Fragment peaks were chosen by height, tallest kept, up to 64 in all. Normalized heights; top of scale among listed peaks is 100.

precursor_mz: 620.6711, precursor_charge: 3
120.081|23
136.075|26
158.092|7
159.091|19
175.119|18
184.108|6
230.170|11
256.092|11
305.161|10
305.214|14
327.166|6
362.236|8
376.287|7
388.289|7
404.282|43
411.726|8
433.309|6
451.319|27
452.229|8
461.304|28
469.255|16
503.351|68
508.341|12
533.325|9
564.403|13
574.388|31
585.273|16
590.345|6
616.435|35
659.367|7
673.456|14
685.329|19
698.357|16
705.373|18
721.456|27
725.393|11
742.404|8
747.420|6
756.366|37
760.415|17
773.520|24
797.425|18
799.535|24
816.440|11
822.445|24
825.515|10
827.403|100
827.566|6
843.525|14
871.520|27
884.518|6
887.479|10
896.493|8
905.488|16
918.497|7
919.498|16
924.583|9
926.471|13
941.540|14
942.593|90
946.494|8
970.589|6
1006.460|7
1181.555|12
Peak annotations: y1 at 451.319 | y2 at 508.341 | y4 at 725.393 | y5 at 822.445 | y5 2+ at 411.726 | y6 at 919.498 | b1 at 362.236 | b2 at 461.304 | b3 at 574.388 | a2 at 433.309 | imm. Y at 136.075 | cleaved tag at 305.214
Best candidate: [TMTpro]-GVLM[Oxidation]YGPPGC[Carbamidomethyl]GK[TMTpro] (very high)
Elemental formula: C70[13C]14H136N16[15N]4O22S2 | Calculated monoisotopic mass: 1858.9931 Da | Precursor error: -0.9 ppm | Bonds covered: 8 of 11 | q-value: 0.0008 | Source protein: 26S proteasome regulatory subunit 6B (Psmc4, P54775) | Residues: 201-212

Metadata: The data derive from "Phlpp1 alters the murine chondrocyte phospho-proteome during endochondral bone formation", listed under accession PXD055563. Sample species: Mus musculus. Cell lysis in SDS/TEAB, S-trap trypsin digestion, TMTpro labelling, basic pH fractionation into 12 concatenated fractions; part analysed as total proteome, rest Fe-NTA phosphopeptide enriched; nanoLC C18 120 min gradient, Orbitrap Eclipse DDA. Sample conditions: material: chondrocytes; extract: total protein (unenriched); fraction: 09. Digestion of the proteins employed trypsin.